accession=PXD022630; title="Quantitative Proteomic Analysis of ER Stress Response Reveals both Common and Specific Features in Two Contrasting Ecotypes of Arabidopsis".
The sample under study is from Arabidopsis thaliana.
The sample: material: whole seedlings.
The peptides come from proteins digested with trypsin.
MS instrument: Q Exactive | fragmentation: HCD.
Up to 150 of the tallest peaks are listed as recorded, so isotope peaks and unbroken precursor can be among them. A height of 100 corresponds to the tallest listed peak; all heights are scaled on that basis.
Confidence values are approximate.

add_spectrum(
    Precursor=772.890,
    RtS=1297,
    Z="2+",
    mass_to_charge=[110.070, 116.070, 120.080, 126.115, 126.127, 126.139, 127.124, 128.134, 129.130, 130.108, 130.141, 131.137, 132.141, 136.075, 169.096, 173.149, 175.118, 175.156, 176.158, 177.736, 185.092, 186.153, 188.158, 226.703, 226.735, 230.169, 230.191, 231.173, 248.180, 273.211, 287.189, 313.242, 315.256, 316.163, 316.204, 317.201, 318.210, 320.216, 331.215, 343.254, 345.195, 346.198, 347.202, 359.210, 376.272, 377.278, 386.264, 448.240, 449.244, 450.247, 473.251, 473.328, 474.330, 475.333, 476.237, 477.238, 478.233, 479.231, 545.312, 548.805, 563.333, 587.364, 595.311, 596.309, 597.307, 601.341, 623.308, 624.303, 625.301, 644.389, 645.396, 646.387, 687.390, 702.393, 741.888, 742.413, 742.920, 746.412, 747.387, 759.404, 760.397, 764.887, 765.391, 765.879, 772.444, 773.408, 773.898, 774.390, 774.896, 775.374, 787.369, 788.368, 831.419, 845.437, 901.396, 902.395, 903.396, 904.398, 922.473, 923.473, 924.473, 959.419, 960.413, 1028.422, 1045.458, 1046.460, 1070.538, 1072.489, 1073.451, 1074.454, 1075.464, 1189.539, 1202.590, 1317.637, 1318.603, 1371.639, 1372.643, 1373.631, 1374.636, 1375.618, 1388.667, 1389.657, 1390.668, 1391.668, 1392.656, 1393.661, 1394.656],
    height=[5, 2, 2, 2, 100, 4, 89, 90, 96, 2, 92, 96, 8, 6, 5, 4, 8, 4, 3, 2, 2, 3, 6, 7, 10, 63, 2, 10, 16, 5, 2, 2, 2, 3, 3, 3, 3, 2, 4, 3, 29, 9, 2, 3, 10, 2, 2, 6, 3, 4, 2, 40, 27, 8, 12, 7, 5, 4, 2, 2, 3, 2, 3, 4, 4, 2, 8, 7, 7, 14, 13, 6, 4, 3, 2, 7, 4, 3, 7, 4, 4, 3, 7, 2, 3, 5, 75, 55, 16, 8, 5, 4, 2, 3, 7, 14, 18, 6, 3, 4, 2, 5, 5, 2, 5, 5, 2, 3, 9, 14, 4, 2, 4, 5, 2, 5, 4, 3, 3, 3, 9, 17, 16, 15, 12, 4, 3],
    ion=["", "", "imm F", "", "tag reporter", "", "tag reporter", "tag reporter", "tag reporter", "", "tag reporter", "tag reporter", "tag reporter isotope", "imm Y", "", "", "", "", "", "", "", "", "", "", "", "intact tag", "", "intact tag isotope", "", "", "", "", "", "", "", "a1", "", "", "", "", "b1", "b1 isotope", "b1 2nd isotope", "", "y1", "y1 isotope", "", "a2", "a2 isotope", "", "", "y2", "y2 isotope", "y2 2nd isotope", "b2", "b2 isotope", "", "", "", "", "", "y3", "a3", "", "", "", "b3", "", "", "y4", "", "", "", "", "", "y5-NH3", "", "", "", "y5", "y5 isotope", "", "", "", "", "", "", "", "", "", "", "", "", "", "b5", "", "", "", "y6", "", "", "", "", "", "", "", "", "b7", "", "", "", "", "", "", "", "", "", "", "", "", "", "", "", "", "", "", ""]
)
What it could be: {"(+229.16)-DMFYDGNPK(+229.16)": 0.99}
Bonds covered: 8 of 8; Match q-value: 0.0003; Neutral mass: 1543.765 Da; Order not shown by the fragments: none